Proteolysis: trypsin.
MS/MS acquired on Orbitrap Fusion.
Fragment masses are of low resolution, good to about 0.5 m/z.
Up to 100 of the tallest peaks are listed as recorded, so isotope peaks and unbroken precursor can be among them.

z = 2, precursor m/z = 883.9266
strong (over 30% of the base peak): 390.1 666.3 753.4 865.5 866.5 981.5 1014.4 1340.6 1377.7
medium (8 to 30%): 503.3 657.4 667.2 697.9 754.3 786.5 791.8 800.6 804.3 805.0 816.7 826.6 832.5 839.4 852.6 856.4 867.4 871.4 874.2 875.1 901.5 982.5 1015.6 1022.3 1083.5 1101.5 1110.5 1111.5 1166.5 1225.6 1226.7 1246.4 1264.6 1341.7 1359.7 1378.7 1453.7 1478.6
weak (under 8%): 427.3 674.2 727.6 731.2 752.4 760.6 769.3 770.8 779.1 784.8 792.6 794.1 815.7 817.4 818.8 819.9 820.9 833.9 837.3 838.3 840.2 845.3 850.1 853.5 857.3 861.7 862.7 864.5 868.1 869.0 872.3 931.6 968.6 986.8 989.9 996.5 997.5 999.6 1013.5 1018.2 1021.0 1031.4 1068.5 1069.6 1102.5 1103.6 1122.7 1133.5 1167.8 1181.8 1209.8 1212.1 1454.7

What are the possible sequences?
#1 AIELDDEDISYITNR (0.99)

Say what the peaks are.
390.1 -> y3+, 503.3 -> y4+, 666.3 -> y5+, 753.4 -> y6+, 866.5 -> y7+, 981.5 -> y8+, 1110.5 -> y9+, 1225.6 -> y10+, 1340.6 -> y11+, 1453.7 -> y12+, 791.8 -> y13++, 427.3 -> b4+, 657.4 -> b6+, 786.5 -> b7+, 901.5 -> b8+, 1014.4 -> b9+, 1101.5 -> b10+, 1264.6 -> b11+, 1377.7 -> b12+, 1478.6 -> b13+, 996.5 -> b9-H2O+, 1083.5 -> b10-H2O+, 1359.7 -> b12-H2O+, 875.1 -> p-H2O++, 667.2 -> y5+ isotope, 754.3 -> y6+ isotope, 867.4 -> y7+ isotope, 982.5 -> y8+ isotope, 1015.6 -> b9+ isotope, 1102.5 -> b10+ isotope, 1111.5 -> y9+ isotope, 1226.7 -> y10+ isotope, 1341.7 -> y11+ isotope, 1378.7 -> b12+ isotope, 1454.7 -> y12+ isotope

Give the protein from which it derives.
STI1 domain-containing protein (KP509_03G097700, A0A8T2V613), residues 280 to 294.

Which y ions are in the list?
y3, y4, y5, y6, y7, y8, y9, y10, y11, y12 and y13.

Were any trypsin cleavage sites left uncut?
None were missed.

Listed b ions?
b4, b6, b7, b8, b9, b10, b11, b12 and b13.